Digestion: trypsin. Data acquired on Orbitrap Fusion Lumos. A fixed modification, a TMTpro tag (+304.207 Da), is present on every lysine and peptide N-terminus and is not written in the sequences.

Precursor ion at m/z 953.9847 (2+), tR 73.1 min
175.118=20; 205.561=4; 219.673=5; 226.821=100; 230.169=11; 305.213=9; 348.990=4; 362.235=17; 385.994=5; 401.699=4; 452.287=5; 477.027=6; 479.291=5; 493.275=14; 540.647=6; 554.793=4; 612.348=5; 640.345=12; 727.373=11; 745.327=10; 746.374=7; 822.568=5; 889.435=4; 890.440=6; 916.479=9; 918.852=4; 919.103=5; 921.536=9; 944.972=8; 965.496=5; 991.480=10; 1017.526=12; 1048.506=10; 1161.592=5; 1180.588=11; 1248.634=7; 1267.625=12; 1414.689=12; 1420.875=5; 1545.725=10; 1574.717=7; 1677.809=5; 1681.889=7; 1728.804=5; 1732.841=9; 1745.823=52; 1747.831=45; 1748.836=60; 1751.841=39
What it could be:
* GMFSYTGLSAAQVDR, near certain, 99%
Modifications: only the fixed ones
Chemical formula: C77[13C]7H132N20[15N]2O26S
Calculated mass: 1905.9579 Da
Precursor mass error: -1.6 ppm
Observed mass: 1905.955 Da
Stretches of unproven order: A10-D14
Peak assignments: 175.118 (y1+); 746.374 (y7+); 916.479 (y9+); 1017.526 (y10+); 1180.588 (y11+); 1267.625 (y12+); 1414.689 (y13+); 1545.725 (y14+); 362.235 (b1+); 493.275 (b2+); 640.345 (b3+); 727.373 (b4+); 890.440 (b5+); 991.480 (b6+); 1048.506 (b7+); 1161.592 (b8+); 1248.634 (b9+); 1732.841 (b14+); 612.348 (a3+); 944.972 (precursor-H2O++); 305.213 (cleaved tag)